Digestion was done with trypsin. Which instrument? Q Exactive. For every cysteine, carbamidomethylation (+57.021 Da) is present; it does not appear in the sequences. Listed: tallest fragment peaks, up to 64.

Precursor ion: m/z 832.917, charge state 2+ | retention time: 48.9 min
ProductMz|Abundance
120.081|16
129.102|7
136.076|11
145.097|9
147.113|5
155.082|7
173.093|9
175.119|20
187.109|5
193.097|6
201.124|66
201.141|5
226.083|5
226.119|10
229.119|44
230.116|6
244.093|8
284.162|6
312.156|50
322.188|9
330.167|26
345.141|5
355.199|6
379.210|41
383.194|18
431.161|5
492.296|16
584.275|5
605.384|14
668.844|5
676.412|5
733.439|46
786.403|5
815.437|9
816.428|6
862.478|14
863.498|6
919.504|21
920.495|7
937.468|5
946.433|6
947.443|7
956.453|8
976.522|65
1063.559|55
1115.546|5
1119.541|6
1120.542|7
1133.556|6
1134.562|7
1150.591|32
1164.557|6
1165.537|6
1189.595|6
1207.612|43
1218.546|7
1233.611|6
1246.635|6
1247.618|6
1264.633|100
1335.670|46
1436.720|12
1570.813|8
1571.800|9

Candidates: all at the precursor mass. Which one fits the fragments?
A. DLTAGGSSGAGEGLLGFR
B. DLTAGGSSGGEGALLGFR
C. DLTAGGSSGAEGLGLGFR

B (DLTAGGSSGGEGALLGFR). How many b and y ions does each candidate match? 15 for A, 18 for B and 14 for C.

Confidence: 99%
Peak assignments: 120.08 is immonium F, 145.10 is int(TA-CO), 155.08 is int(TA-H2O), 173.09 is int(TA), 175.12 is y1, 201.12 is a2, 226.08 is int(GGE-H2O), 229.12 is b2, 230.12 is int(TAG), 244.09 is int(GGE), 312.16 is b3-H2O, 322.19 is y2, 330.17 is b3, 379.21 is y3, 383.19 is b4-H2O, 492.30 is y4, 584.28 is b7-H2O, 605.38 is y5, 676.41 is y6, 733.44 is y7, 862.48 is y8, 919.50 is y9, 976.52 is y10, 1063.56 is y11, 1133.56 is y12-NH3, 1134.56 is y12-NH3 isotope, 1150.59 is y12, 1189.60 is y13-H2O, 1207.61 is y13, 1264.63 is y14, 1335.67 is y15, 1436.72 is y16